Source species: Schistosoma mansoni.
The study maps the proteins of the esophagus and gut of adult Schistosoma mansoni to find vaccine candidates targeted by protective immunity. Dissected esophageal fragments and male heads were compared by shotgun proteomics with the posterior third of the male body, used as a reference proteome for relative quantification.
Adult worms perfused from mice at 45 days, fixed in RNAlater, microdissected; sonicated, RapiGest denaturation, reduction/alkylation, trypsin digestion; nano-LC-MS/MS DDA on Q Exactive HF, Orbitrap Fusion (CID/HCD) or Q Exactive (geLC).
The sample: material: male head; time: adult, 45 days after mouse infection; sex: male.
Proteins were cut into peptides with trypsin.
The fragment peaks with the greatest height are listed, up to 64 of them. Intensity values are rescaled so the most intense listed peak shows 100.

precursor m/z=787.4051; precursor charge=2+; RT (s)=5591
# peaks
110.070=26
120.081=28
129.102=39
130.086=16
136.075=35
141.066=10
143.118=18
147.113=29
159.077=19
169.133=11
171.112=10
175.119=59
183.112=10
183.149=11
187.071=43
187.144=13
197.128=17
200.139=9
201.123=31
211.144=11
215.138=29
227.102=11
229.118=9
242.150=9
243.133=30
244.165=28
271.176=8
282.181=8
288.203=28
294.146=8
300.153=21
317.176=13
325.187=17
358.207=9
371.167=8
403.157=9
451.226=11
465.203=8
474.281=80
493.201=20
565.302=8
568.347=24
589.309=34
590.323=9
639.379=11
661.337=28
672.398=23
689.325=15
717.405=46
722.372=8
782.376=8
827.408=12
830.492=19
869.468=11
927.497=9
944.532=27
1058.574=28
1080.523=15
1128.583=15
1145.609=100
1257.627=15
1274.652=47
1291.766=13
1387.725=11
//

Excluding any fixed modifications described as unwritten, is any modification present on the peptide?
No, none.

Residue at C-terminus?
Arginine (R)

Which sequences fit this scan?
GELESNNIKDWIR [99%]

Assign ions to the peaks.
159.08 -> a2; 175.12 -> y1; 187.07 -> b2; 215.14 -> internal-EL-CO; 243.13 -> internal-EL; 271.18 -> y2-NH3; 288.20 -> y2; 300.15 -> b3; 474.28 -> y3; 589.31 -> y4; 717.41 -> y5; 830.49 -> y6; 927.50 -> y7-NH3; 944.53 -> y7; 1058.57 -> y8; 1128.58 -> y9-NH3; 1145.61 -> y9; 1257.63 -> y10-NH3; 1274.65 -> y10; 1387.73 -> y11

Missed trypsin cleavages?
The count is 1, after K9.

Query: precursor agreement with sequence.
Compared with the calculated m/z (787.4021), the error amounts to +3.8 ppm.

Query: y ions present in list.
y1, y2, y3, y4, y5, y6, y7, y8, y9, y10 and y11.

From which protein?
Probable protein disulfide-isomerase ER-60 (P38658), residues 213 to 225; the same sequence is also encoded elsewhere (other genes: 1).